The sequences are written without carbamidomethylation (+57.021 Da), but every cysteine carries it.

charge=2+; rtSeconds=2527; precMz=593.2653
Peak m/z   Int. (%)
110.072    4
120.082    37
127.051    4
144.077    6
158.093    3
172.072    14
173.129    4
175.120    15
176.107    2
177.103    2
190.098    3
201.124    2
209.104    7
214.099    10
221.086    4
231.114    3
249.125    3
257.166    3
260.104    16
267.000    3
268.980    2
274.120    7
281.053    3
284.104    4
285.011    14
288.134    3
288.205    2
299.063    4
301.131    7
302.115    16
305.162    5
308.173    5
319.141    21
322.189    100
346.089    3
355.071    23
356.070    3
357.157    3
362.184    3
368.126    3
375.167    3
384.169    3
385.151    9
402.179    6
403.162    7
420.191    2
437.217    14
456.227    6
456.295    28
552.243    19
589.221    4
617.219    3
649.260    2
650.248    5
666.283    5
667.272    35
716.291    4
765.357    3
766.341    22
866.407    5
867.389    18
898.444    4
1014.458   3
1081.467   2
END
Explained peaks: 175.12 [y1 +R]; 322.19 [y2 +F]; 437.22 [y3 +D]; 552.24 [y4 +D]; 667.27 [y5 +N(+0.98)]; 766.34 [y6 +V]; 867.39 [y7 +T]; 1014.46 [y8 +F]; 172.07 [b2 +NG]; 319.14 [b3 +F]; 420.19 [b4 +T]; 158.09 [y1-NH3]; 305.16 [y2-NH3]; 649.26 [y5-H2O]; 650.25 [y5-NH3]; 301.13 [b3-H2O]; 302.12 [b3-NH3]; 402.18 [b4-H2O]; 403.16 [b4-NH3]; 144.08 [a2]; 173.13 [int. TV-CO]; 201.12 [int. TV]; 231.11 [int. FT-H2O]; 249.13 [int. FT]; 346.09 [int. N(+0.98)DD]; 120.08 [immonium F]
Suggested sequence: NGFTVN(+0.98)DDFR
Match confidence: near certain, 99%
PTMs: deamidation on N6 | Calculated mass: 1184.5098 Da | Precursor mass error: +5.3 ppm | Bonds covered: 8 of 9 | Taxon: Homo sapiens | Precursor neutral mass: 1184.516 Da | Order not fixed by the main ion series: N1-G2

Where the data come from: Species of origin: Homo sapiens. Cleaved with trypsin. Note that fragmentation was by HCD.